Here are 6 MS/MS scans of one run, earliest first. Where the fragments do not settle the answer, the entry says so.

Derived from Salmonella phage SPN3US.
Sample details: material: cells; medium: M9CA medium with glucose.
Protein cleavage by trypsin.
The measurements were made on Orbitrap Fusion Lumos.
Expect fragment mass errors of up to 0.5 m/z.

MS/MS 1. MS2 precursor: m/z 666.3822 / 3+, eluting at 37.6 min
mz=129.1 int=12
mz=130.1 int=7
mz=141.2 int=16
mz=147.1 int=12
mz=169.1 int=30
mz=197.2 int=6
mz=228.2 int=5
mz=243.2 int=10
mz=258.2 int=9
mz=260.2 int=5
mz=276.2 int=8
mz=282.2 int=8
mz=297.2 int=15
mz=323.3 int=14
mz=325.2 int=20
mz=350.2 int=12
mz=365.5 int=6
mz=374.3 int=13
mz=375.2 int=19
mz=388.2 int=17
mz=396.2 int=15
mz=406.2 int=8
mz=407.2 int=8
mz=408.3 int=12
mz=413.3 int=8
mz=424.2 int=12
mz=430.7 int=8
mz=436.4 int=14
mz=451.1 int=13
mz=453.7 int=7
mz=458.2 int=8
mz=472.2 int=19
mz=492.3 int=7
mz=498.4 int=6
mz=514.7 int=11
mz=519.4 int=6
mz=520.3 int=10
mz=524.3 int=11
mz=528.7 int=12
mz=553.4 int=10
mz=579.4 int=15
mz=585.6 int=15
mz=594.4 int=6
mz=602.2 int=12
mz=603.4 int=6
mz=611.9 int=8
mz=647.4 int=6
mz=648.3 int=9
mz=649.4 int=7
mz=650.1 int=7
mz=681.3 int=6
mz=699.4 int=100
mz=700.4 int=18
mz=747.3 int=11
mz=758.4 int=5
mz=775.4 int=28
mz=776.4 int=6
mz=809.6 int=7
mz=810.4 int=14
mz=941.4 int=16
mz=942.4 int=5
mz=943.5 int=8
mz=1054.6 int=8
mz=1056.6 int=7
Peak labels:
129.1  y1-18
147.1  y1
276.2  y2
323.3  b2
350.2  y7^2+
375.2  y3
388.2  b6^2+
451.1  b3
472.2  b8^2+
520.3  b9-17^2+ or b9-18^2+
528.7  b9^2+
579.4  b4
602.2  y6
603.4  y6 isotope
611.9  y12^2+
650.1  b11^2+
681.3  y7-18
699.4  y7
700.4  y7 isotope
758.4  b6-17
775.4  b6
776.4  b6 isotope
810.4  y8-17
941.4  y9
942.4  y9 isotope
943.5  b8
1054.6  y10
1056.6  b9
Ranking:
1) KH[+57.0215]QKPVPALNQPGGIVEK, probability 0.40
2) K[+57.0215]HQKPVPALNQPGGIVEK, probability 0.30
3) anything else, probability 0.30
The site of the modification is ambiguous.
Measured neutral mass: 1996.125 Da

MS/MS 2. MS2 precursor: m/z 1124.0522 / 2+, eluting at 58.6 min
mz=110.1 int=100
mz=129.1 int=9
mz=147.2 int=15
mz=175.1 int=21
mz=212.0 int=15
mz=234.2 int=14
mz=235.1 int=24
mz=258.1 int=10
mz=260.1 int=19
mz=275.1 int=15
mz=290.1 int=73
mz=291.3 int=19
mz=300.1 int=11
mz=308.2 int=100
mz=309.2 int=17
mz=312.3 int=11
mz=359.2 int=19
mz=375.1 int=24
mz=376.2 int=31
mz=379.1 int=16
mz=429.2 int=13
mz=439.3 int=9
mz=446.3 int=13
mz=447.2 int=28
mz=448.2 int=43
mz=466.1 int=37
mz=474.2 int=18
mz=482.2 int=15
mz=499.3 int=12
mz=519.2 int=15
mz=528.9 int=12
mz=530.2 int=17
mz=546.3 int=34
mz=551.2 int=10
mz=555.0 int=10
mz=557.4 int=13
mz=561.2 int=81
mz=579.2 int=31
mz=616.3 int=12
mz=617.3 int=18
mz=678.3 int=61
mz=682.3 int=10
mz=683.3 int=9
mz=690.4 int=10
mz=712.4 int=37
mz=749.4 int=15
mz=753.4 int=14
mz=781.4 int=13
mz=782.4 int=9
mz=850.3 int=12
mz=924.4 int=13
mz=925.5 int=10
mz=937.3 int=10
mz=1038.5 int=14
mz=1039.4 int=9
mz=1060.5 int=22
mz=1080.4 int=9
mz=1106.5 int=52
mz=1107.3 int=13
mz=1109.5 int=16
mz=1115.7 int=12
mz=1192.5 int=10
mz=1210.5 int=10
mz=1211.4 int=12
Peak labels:
110.1  imm. H
129.1  y1-18
147.2  y1
260.1  y2
290.1  b3-18
308.2  b3
359.2  y3
519.2  b5
530.2  y5
682.3  b6
690.4  y6
753.4  a7
781.4  b7
924.4  b8
925.5  b8 isotope
937.3  y8
1038.5  y9
1039.4  y9 isotope
1109.5  y10
1192.5  b11-17 or y11-18
1210.5  y11
Ranking:
1) GIHPNYVE[+14.0157]ITATC[+57.0215]SC[+57.0215]GNVIK, probability 0.90
Molecular formula: C96H155N27O31S2; Measured neutral mass: 2246.090 Da

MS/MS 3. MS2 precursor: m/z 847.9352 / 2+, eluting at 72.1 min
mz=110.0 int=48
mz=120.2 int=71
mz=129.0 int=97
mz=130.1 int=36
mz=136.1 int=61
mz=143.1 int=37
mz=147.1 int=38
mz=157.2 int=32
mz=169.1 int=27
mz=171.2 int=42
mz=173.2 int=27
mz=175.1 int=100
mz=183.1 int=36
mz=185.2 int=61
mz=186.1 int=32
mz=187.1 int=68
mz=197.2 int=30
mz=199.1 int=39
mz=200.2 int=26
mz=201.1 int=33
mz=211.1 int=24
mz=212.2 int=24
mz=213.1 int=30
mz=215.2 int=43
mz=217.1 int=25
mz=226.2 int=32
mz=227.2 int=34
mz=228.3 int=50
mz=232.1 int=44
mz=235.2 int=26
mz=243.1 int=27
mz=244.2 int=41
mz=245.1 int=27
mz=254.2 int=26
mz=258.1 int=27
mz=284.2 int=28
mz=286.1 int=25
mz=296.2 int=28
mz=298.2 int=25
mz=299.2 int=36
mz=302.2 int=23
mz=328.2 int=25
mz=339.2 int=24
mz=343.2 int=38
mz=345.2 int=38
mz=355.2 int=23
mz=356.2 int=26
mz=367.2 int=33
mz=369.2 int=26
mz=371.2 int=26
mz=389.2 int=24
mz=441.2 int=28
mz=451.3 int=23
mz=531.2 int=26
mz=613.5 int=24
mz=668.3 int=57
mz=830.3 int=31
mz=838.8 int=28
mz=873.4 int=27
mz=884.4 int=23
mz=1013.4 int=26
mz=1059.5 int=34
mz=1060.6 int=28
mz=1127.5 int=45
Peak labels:
110.0  imm. H
143.1  a2
157.2  y1-18
171.2  b2
175.1  y1
211.1  b3-17
228.3  b3
232.1  y2
299.2  b4
328.2  a5 or y3-17
345.2  y3
356.2  b5
441.2  a6
451.3  b6-18
531.2  y4
668.3  y5
838.8  prec-18^2+
884.4  y7
1013.4  y8
1127.5  y9
Ranking:
1) GLGAGLVNQ[+0.9840]TDHWIGR, probability 0.90
2) GLGAGLVN[+0.9840]QTDHWIGR, probability 0.10
The site of the modification is ambiguous.
Molecular formula: C74H115N23O23; Measured neutral mass: 1693.856 Da

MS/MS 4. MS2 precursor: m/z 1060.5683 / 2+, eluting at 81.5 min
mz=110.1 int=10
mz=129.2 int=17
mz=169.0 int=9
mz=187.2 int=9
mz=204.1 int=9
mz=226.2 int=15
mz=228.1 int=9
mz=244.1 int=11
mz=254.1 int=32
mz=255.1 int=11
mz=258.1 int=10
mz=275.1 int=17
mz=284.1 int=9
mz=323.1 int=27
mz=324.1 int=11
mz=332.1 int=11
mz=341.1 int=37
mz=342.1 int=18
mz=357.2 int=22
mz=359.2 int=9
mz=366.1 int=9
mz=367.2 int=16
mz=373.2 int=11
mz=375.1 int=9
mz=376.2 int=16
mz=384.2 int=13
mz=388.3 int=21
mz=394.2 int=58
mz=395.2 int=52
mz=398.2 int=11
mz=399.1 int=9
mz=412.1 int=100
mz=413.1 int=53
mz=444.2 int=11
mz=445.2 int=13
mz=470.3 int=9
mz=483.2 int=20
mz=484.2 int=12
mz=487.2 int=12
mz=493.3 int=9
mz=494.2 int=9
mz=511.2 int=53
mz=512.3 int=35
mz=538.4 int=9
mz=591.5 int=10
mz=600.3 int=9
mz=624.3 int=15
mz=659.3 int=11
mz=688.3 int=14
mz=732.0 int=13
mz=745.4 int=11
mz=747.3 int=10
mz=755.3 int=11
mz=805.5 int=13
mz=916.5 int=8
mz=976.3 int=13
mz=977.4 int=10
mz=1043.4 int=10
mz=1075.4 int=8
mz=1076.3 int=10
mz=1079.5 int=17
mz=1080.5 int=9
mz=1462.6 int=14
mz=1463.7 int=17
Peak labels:
110.1  imm. H
204.1  y2
226.2  a2
254.1  b2
258.1  y3-17
275.1  y3
323.1  b3-18
341.1  b3
384.2  a4
388.3  y4
394.2  b4-18
412.1  b4
470.3  y5-17
483.2  a5
487.2  y5
493.3  b5-18
494.2  b5-17
511.2  b5
624.3  y6
732.0  y15^2+
755.3  y7 or b7
805.5  y16^2+
1079.5  y11
Ranking:
1) [+26.0157]-LNSAVFPSAQGGPLMHVIAGK, probability 0.90
Measured neutral mass: 2119.122 Da

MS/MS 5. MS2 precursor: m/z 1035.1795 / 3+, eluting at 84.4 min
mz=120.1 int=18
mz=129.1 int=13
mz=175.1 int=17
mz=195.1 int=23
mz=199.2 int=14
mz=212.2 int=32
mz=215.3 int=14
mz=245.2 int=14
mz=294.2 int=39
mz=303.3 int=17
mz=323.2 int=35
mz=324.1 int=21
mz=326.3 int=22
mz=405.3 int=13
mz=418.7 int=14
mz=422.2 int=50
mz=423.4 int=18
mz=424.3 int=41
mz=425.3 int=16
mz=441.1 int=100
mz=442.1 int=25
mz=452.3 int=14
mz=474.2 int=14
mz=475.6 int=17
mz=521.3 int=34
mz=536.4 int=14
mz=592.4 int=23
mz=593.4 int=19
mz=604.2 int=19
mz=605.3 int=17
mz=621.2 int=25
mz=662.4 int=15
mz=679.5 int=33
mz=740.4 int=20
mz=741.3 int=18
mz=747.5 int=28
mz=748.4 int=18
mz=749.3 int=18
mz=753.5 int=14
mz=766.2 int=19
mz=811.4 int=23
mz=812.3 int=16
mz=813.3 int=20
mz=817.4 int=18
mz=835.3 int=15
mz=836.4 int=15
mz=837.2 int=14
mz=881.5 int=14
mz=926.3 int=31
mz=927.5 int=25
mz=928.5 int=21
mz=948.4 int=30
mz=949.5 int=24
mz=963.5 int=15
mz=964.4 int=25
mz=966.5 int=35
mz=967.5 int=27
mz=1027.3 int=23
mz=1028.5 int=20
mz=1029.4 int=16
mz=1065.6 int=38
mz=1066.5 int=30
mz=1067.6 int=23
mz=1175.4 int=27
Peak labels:
120.1  imm. F
129.1  y1-18
195.1  b2
294.2  y2
323.2  b3
422.2  b4
521.3  b5
592.4  b6
662.4  b7-17
679.5  b7
741.3  y6
753.5  b15^2+
926.3  y8
966.5  b10
967.5  b10 isotope
1065.6  b11
1066.5  b11 isotope
Ranking:
1) GHQVVASSSLVPNNDPTLLFTNAGM[+15.9949]NQ[+0.9840]FK, probability 0.50
2) GHQVVASSSLVPNNDPTLLFTN[+0.9840]AGM[+15.9949]NQFK, probability 0.30
3) GHQVVASSSLVPNNDPTLLFTNAGM[+15.9949]N[+0.9840]QFK, probability 0.15
The site of the modification is ambiguous.
Measured neutral mass: 3102.517 Da

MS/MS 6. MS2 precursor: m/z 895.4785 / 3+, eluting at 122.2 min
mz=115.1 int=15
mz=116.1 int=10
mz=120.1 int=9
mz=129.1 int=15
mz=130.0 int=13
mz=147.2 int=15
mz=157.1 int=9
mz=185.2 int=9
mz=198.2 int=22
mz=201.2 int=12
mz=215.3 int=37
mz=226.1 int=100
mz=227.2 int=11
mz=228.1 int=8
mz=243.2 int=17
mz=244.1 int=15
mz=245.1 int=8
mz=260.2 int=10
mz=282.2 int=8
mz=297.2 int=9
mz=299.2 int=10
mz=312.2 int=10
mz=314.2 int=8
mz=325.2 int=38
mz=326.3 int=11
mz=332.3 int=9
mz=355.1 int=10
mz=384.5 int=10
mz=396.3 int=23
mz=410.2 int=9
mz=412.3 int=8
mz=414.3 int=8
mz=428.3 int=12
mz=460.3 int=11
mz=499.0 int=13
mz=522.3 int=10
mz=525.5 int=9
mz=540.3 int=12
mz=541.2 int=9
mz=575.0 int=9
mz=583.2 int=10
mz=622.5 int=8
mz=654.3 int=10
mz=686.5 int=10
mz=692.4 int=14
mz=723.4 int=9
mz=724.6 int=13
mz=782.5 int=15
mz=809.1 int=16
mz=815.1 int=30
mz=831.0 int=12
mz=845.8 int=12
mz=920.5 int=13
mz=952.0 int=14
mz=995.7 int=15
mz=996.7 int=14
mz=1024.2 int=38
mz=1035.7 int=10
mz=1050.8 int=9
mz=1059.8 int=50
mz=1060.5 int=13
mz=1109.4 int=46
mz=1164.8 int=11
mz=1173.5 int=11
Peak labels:
120.1  imm. F
129.1  y1-18
147.2  y1
215.3  a2
243.2  b2
260.2  y2
312.2  a3
575.0  y9^2+
692.4  y5
782.5  b8 or y21^3+
815.1  y14-18^2+ or y22^3+
920.5  y7
952.0  y16^2+
995.7  y17^2+
1024.2  y18^2+
1035.7  y8
1059.8  y19^2+
1109.4  y20^2+
Ranking:
1) EIPQVAGSLE[+14.0157]EALNALDLDREFLK, probability 0.60
2) EIPQVAGSLEE[+14.0157]ALNALDLDREFLK, probability 0.25
3) anything else, probability 0.15
The site of the modification is ambiguous.
Measured neutral mass: 2683.414 Da